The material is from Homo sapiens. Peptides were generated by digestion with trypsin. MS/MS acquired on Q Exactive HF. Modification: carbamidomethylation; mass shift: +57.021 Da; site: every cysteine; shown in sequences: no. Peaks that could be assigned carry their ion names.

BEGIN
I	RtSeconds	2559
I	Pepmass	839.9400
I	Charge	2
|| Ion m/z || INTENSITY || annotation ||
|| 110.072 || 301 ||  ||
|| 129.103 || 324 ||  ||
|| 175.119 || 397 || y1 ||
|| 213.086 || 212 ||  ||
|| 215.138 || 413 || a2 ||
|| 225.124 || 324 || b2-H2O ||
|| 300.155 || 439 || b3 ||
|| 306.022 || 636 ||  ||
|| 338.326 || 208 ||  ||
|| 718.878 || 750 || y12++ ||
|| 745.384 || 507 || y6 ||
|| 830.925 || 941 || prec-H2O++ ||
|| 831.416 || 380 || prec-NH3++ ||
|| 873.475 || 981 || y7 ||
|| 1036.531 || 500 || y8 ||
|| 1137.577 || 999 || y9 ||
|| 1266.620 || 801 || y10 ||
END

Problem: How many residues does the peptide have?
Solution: The peptide is 14 residues long.

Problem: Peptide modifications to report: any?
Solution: No, none.

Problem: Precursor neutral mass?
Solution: By the relation M = (m/z − 1.00728) × 2, M is 1677.865 Da.

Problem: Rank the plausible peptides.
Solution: ELGLETYKVNEVER
Confidence: 0.99

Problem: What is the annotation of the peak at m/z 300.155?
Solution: m/z 300.155 represents b3, namely the first 3 residues (ELG), charge 1+.